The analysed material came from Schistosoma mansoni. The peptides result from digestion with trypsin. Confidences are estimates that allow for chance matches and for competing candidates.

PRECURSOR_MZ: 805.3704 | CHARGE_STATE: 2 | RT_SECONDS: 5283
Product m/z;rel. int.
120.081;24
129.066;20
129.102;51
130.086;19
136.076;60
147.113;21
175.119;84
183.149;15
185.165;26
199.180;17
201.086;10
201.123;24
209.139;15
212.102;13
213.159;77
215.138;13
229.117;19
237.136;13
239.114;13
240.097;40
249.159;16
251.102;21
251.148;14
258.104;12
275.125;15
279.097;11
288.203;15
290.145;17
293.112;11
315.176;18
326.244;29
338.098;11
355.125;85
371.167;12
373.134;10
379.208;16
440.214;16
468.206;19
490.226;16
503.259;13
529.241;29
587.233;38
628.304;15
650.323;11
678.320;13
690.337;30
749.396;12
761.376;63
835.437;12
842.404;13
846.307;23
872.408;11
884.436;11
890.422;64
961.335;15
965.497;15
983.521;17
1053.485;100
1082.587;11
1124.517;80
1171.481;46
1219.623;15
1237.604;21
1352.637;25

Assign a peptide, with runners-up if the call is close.
EQDLAYEASLAEDR
Confidence in the match: near certain

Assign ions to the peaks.
1053.49 (y9), 355.13 (b3-H2O), 175.12 (y1), 1124.52 (y10), 890.42 (y8), 761.38 (y7), 136.08 (imm(Y)), 240.10 (b2-H2O), 690.34 (y6), 1352.64 (y12), 201.12 (internal SL), 1237.60 (y11), 229.12 (internal DL), 468.21 (b4-H2O), 290.15 (y2), 490.23 (y4), 258.10 (b2), 293.11 (internal YE), 872.41 (y8-H2O), 201.09 (internal EA), 373.13 (b3)
Probably mixed in: DYIHVVDLAEAHTK [z=2] - 147.11 (y1), 279.10 (b2), 529.24 (b4), 628.30 (b5), 842.40 (b7), 1082.59 (y10)